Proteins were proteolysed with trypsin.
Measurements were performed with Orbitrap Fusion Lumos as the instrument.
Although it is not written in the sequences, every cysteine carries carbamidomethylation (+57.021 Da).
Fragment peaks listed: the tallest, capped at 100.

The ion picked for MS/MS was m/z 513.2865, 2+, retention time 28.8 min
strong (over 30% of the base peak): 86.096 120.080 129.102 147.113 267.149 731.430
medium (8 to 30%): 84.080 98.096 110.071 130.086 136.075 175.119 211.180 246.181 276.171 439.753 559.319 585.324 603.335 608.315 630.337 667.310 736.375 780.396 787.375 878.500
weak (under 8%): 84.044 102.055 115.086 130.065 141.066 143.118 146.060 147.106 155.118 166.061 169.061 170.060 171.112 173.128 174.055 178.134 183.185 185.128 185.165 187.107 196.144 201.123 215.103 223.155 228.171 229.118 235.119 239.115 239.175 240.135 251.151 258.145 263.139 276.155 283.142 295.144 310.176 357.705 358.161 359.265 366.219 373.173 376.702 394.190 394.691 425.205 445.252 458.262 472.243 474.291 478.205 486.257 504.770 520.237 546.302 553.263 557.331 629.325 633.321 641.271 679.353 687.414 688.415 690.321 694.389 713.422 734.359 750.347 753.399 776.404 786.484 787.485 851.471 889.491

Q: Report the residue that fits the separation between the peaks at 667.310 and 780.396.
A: The gap comes to 113.086. The residue that fits is leucine or isoleucine (L/I), residue mass 113.084.

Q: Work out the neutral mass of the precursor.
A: Result 1024.558 Da; calc: (m/z − 1.00728) × 2.

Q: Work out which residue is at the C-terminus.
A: K, that is, lysine.

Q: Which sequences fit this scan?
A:
1) FFKEDIVK [very strong]

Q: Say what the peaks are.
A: F immonium = 120.080 | y1-H2O = 129.102 | y6 = 731.430 | y1 = 147.113 | L/I immonium = 86.096 | a2 = 267.149 | y1-NH3 = 130.086 | K-NH3 immonium = 84.080 | y5 = 603.335 | y7++ = 439.753 | y7 = 878.500 | y5-H2O = 585.324 | y2 = 246.181 | b5 = 667.310 | b6 = 780.396 | FK internal = 276.171 | KED internal = 373.173 | KEDI internal = 486.257 | EDI internal = 358.161 | b2 = 295.144 | KE internal = 258.145 | y4 = 474.291 | FKED internal = 520.237 | y3 = 359.265 | DI-CO internal = 201.123 | parent-NH3++ = 504.770 | y6-NH3++ = 357.705 | y2-H2O = 228.171 | KE-H2O internal = 240.135 | y6++ = 366.219 | E-H2O immonium = 84.044 | E immonium = 102.055 | DI internal = 229.118 | y6-H2O = 713.422

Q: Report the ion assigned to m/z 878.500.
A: The ion y7 gives the peak at m/z 878.500; it corresponds to the last 7 residues (FKEDIVK), charge 1+.

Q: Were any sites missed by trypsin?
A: missed=1; after K3.

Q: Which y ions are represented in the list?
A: y1, y2, y3, y4, y5, y6 and y7.

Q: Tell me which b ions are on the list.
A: b2, b5 and b6.